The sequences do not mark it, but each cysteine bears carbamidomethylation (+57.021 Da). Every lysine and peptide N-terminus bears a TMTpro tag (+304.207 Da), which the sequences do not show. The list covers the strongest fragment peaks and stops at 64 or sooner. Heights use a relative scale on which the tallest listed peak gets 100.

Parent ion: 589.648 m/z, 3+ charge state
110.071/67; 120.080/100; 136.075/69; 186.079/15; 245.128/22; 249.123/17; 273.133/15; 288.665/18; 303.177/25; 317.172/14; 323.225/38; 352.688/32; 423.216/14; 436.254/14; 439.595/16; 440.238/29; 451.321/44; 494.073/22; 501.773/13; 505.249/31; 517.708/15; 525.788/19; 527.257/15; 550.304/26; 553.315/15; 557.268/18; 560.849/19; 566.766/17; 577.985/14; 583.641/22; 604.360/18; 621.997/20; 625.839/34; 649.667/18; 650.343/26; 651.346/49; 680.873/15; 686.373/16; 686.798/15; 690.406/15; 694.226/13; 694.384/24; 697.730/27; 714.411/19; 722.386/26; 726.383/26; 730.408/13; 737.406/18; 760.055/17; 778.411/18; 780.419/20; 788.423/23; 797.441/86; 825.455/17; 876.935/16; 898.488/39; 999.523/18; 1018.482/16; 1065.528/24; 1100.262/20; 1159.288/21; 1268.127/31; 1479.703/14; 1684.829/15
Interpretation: MNTAFTPFLHQR, probability 0.99
Mods: only the fixed ones; Calculated mass: 1765.9258 Da; Protein's organism: Homo sapiens; Order not shown by the fragments: P7-F8, Q11-R12
Matched peaks: 120.080: immonium F; 797.441: y6; 110.071: immonium H; 651.346: b3; 898.488: y7; 440.238: y3; 550.304: b2; 722.386: b4; 303.177: y2; 694.384: a4; 583.641: precursor-H2O+++; 780.419: y6-NH3; 553.315: y4; 423.216: y3-NH3; 436.254: b1

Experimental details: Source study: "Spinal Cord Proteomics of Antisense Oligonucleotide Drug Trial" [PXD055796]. The analysed material came from Homo sapiens. Sample conditions: run type: fraction series; material: spinal cord tissue; extract: high-pH reversed-phase peptide fraction; fraction: 25. Proteins were cut into peptides with trypsin. The instrument was Orbitrap Astral, and the fragmentation method was HCD.